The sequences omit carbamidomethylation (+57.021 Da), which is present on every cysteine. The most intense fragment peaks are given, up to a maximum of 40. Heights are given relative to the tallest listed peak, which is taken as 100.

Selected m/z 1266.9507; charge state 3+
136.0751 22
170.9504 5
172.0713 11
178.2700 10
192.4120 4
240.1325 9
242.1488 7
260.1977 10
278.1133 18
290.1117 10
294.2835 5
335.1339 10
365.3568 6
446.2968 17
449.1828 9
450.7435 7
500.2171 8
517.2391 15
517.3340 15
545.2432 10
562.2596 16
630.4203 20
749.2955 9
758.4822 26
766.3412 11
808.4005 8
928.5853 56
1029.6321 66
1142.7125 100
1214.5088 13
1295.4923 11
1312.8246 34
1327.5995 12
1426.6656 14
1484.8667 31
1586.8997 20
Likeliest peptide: GNYNLGGEQSGHIVM[Oxidation]M[Oxidation]DYNTTGDGLLTGIQLASVIK, 0.90
Error: +1.6 ppm
Matched intensity: 79%
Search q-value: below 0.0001
Source protein: Phosphoglucosamine mutase (glmM, P65704)
Location: 320-355
Species: Staphylococcus aureus
Stretches of unproven order: G1-N2, G6-H12, M15-T21, G22-D23, G24-L25, G28-I29, S33-V34, I35-K36
Peak identities: 260.1977 [y2 +IK], 446.2968 [y4 +SV], 517.3340 [y5 +A], 630.4203 [y6 +L], 758.4822 [y7 +Q], 928.5853 [y9 +GI], 1029.6321 [y10 +T], 1142.7125 [y11 +L], 1312.8246 [y13 +GL], 1484.8667 [y15 +GD], 172.0713 [b2 +GN], 335.1339 [b3 +Y], 449.1828 [b4 +N], 562.2596 [b5 +L], 1214.5088 [b12], 1327.5995 [b13 +I], 1426.6656 [b14 +V], 545.2432 [b5-NH3], 242.1488 [int(IQ)], 278.1133 [int(NY)], 136.0751 [Imm-Y]

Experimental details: The origin of the sample is Staphylococcus aureus. Peptides were produced with trypsin as the protease. Data acquired on Orbitrap Fusion Lumos.